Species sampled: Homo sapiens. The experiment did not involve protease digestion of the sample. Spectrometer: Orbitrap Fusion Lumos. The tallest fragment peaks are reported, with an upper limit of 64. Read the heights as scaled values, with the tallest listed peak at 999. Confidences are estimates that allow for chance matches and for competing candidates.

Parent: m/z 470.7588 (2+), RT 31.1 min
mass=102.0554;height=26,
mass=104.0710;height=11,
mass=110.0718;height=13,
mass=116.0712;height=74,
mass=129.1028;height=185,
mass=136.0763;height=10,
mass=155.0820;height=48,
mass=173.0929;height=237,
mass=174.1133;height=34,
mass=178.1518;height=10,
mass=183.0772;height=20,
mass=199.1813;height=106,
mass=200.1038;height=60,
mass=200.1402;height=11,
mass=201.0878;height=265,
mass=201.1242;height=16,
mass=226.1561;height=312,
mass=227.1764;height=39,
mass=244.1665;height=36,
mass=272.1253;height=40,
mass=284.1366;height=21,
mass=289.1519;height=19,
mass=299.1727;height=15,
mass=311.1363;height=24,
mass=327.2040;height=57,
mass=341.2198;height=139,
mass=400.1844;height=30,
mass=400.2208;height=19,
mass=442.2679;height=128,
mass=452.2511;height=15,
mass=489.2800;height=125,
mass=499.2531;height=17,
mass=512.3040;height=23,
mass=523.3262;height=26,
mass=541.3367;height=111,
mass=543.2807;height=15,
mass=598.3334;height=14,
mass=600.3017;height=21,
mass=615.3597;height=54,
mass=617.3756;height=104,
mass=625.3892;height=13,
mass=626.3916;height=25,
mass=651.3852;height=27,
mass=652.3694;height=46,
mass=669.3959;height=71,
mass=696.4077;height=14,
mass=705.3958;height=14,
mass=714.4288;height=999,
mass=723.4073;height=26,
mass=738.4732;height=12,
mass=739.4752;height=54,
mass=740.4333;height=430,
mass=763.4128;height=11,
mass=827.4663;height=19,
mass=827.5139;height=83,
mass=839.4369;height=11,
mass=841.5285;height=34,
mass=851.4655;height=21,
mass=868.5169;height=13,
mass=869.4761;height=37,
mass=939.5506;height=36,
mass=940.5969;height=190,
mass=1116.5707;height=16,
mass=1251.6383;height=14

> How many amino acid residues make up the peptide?
It contains 9 residues.

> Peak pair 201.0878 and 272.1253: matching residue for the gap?
They sit 71.0375 apart, and that matches alanine (A) (residue mass 71.0371).

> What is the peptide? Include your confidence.
AEAQVTPKP, firm

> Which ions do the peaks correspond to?
102.0554: immonium E
116.0712: y1
173.0929: a2
183.0772: b2-H2O
201.0878: b2
226.1561: y2-H2O
244.1665: y2
272.1253: b3
299.1727: int. AQV
327.2040: int. TPK
341.2198: y3
400.1844: b4
400.2208: int. AQVT
442.2679: y4
499.2531: b5
523.3262: y5-H2O
541.3367: y5
600.3017: b6
651.3852: y6-H2O
652.3694: y6-NH3
669.3959: y6
723.4073: y7-NH3
740.4333: y7
851.4655: y8-H2O
869.4761: y8

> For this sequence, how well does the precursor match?
+0.5 ppm, based on a calculated m/z of 470.7585.